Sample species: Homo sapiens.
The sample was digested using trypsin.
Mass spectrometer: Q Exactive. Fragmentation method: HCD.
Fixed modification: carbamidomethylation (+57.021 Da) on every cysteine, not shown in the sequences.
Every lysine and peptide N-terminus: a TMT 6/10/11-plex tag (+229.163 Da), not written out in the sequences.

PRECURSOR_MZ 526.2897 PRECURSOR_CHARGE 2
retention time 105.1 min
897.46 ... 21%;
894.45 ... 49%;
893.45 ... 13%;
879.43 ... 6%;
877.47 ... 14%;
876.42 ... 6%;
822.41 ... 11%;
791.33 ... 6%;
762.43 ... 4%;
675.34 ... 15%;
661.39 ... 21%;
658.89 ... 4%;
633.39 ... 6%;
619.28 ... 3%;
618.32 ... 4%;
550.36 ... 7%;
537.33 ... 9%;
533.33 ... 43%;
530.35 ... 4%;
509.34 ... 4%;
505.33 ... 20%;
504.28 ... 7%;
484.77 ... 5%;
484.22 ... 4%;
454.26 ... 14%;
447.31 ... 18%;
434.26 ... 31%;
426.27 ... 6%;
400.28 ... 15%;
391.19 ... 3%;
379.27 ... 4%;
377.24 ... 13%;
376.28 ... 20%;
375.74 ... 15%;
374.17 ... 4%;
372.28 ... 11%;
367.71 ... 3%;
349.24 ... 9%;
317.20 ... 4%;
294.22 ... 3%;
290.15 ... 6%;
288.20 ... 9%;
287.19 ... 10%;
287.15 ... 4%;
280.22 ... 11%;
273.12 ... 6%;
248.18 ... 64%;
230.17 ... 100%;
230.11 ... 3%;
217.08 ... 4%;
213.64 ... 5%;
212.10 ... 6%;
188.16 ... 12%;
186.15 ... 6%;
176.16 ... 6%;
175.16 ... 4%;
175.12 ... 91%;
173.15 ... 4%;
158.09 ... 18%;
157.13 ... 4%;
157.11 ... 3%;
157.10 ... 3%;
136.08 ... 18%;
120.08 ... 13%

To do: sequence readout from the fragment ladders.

For precursor m/z 526.2897 and charge 2+: neutral mass 1050.565 Da.

y series, C-terminal end first, starting from the mass of water plus a proton (19.018):
y1 175.12: +156.10 = R
y2 290.15: +115.03 = D
y3 391.19: +101.04 = T
y5 618.32: +227.13 = a gap consistent with A + R, or L/I + N, or Q + V
y6 675.34: +57.02 = G
Taking the last y ion from MH+ leaves 376.23 = F with the terminal +229.16

b series from the N-terminal end, starting value H+ (1.007):
b1 377.24: +376.23 = F with the terminal +229.16
b2 434.26: +57.02 = G
b3 533.33: +99.07 = V
b4 661.39: +128.06 = Q
b5 762.43: +101.04 = T
b6 877.47: +115.04 = D
Going from the last b ion to the whole peptide (MH+ minus water): 156.09 = R

The peptide that matches is FGVQTDR, with a calculated mass of 1050.566 Da.

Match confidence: almost certain, 99%
Peak identities: 175.12 = y1+ | 290.15 = y2+ | 391.19 = y3+ | 618.32 = y5+ | 675.34 = y6+ | 377.24 = b1+ | 434.26 = b2+ | 533.33 = b3+ | 661.39 = b4+ | 762.43 = b5+ | 877.47 = b6+ | 157.11 = y1-H2O+ | 158.09 = y1-NH3+ | 273.12 = y2-NH3+ | 374.17 = y3-NH3+ | 349.24 = a1+ | 505.33 = a3+ | 633.39 = a4+ | 120.08 = imm F | 230.17 = whole tag